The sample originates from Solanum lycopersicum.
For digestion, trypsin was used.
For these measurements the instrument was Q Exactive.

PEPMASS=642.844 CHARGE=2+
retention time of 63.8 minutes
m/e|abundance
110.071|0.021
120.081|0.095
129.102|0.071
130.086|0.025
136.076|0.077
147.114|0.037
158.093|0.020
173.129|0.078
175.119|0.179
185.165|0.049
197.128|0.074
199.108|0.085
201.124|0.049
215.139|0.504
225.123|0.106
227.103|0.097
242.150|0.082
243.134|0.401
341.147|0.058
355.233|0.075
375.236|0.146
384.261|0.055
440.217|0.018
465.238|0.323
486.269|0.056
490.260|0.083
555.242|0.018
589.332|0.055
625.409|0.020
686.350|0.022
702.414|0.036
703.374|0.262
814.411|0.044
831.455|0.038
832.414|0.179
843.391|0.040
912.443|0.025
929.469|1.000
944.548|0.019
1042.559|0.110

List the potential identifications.
ELLPENVDLSR
Conf.: confident, 99%

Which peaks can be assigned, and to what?
175.119 y1 | 375.236 y3 | 490.260 y4 | 589.332 y5 | 703.374 y6 | 832.414 y7 | 929.469 y8 | 465.238 y8²⁺ | 1042.559 y9 | 243.134 b2 | 158.093 y1-NH3 | 686.350 y6-NH3 | 814.411 y7-H2O | 912.443 y8-NH3 | 225.123 b2-H2O | 215.139 a2 | 173.129 int(LS-CO) | 199.108 int(PE-CO) | 201.124 int(LS) | 227.103 int(PE) | 341.147 int(PEN) | 440.217 int(PENV) | 555.242 int(PENVD)

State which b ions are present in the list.
b2.

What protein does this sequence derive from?
Alpha/beta hydrolase fold-3 domain-containing protein (LOC101251935, A0A3Q7IH80), residues 160 to 170.